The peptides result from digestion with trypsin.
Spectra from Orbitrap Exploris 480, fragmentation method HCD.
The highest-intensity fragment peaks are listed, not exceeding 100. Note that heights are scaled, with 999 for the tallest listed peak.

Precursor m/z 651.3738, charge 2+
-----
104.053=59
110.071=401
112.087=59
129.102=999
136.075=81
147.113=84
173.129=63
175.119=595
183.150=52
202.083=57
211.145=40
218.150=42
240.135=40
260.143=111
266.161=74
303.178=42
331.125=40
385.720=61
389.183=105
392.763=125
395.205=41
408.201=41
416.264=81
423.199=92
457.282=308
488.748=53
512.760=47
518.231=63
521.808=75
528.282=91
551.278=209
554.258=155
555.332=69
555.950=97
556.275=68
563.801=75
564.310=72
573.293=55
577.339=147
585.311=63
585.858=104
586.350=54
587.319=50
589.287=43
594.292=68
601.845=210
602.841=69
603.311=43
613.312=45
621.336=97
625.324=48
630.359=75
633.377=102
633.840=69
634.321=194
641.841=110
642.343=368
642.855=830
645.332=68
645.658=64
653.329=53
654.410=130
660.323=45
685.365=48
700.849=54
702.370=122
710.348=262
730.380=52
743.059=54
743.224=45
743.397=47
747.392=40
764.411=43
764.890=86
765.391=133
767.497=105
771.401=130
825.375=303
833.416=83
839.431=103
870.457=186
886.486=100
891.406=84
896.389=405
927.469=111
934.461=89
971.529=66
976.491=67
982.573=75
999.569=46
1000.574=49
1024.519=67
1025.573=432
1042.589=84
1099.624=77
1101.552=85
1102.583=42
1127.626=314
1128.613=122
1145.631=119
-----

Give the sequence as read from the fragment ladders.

The precursor at m/z 651.3738, charge 2+, has a neutral mass of 1300.733 Da.

y series, C-terminal residue first, counted from water plus a proton (19.018):
y1 175.119: +156.101 = R
y2 303.178: +128.059 = Q
y3 416.264: +113.086 = L/I
y 1042.589: +626.325 = residues not identified by this step
Taking the last y ion from MH+ leaves 259.15 = a gap that could be K + M

b ladder, starting at 1.007 for a proton, read from the N-terminus:
b2 260.143: +259.136 = a gap that could be K + M
b3 389.183: +129.040 = E
b4 518.231: +129.048 = E
b6 730.380: +212.149 = a gap that could be L/I + V
b7 886.486: +156.106 = R
b8 999.569: +113.083 = L/I
b9 1127.626: +128.057 = Q
The gap from the last b ion to the whole peptide (MH+, less water) is 156.10, which corresponds to R

Sequence with mass gaps: [259.136]EE[212.149]RLQR. Any L could be I.

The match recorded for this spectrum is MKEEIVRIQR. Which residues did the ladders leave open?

MK accounts for the 259.136 gap (calc. 259.135).
IV accounts for the 212.149 gap (calc. 212.152).
Peptide mass: 1300.729 Da (calculated).

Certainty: 99%
Fragment assignments: 642.855 [precursor-NH3 2+]; 175.119 [y1]; 1025.573 [y8-NH3]; 1127.626 [b9]; 457.282 [y7 2+]; 577.339 [y9-NH3 2+]; 654.410 [y5-NH3]; 392.763 [y6 2+]; 260.143 [b2]; 389.183 [b3]; 767.497 [y6-NH3]; 585.858 [y9 2+]; 886.486 [b7]; 1042.589 [y8]; 416.264 [y3]; 1099.624 [a9]; 521.808 [y8 2+]; 564.310 [b9 2+]; 555.332 [y4-NH3]; 518.231 [b4]; 104.053 [imm M]; 112.087 [imm R-NH3]; 730.380 [b6]; 1000.574 [b8 iso1]; 999.569 [b8]; 613.312 [b5-H2O]; 303.178 [y2]